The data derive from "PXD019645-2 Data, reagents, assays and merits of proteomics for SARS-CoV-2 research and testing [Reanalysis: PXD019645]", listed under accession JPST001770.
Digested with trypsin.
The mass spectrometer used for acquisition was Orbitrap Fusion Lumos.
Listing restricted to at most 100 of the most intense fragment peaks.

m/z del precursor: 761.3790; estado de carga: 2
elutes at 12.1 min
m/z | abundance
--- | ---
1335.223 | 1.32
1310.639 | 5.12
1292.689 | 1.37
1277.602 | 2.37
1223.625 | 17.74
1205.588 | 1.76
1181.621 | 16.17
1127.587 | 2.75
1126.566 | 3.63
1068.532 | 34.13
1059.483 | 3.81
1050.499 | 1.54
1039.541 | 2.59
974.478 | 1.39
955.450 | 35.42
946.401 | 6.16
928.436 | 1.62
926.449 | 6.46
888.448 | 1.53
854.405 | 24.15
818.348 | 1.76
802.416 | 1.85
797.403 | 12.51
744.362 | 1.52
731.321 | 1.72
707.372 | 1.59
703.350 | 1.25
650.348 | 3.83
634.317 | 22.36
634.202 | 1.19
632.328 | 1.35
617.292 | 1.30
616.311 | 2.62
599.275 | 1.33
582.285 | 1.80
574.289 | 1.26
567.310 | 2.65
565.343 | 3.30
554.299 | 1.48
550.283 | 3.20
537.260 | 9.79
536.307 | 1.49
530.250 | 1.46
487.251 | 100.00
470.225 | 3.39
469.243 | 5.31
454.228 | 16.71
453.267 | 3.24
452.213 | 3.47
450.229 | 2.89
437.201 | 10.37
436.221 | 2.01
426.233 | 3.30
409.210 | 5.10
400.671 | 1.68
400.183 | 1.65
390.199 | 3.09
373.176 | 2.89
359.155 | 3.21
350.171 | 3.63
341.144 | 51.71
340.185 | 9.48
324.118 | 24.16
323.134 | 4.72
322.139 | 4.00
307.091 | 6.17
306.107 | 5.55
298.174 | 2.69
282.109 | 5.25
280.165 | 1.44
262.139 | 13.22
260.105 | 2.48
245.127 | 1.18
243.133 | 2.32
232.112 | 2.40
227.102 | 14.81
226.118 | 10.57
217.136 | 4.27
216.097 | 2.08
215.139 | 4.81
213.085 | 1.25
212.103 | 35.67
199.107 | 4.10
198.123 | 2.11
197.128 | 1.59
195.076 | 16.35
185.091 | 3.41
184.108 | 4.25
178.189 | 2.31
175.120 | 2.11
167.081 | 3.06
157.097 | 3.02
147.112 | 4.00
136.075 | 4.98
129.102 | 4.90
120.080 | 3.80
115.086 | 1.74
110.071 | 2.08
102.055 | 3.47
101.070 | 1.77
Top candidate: NPEILTGYFPQDK, 90%
Chemical formula: C70H104N16O22; Share of listed intensity explained: 74%; Bonds covered: 10 of 12; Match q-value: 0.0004; Order not shown by the fragments: N1-P2, G7-Y8
Fragment ions:
147.112,y(1)
262.139,y(2)
390.199,y(3)
487.251,y(4)
634.317,y(5)
854.405,y(7)
955.450,y(8)
1068.532,y(9)
1181.621,y(10)
212.103,b(2)
341.144,b(3)
454.228,b(4)
567.310,b(5)
888.448,b(8)
129.102,y(1)-H2O
469.243,y(4)-H2O
470.225,y(4)-NH3
616.311,y(5)-H2O
617.292,y(5)-NH3
195.076,b(2)-NH3
323.134,b(3)-H2O
324.118,b(3)-NH3
436.221,b(4)-H2O
437.201,b(4)-NH3
550.283,b(5)-NH3
650.348,b(6)-H2O
707.372,b(7)-H2O
184.108,a(2)
426.233,a(4)
197.128,int. LT-H2O
198.123,int. PQ-CO
199.107,int. PE-CO
215.139,int. LT
226.118,int. PQ
227.102,int. PE
243.133,int. EI
245.127,int. FP
322.139,int. TGY
340.185,int. PEI
453.267,int. PEIL
101.070,imm(Q)
102.055,imm(E)
120.080,imm(F)
136.075,imm(Y)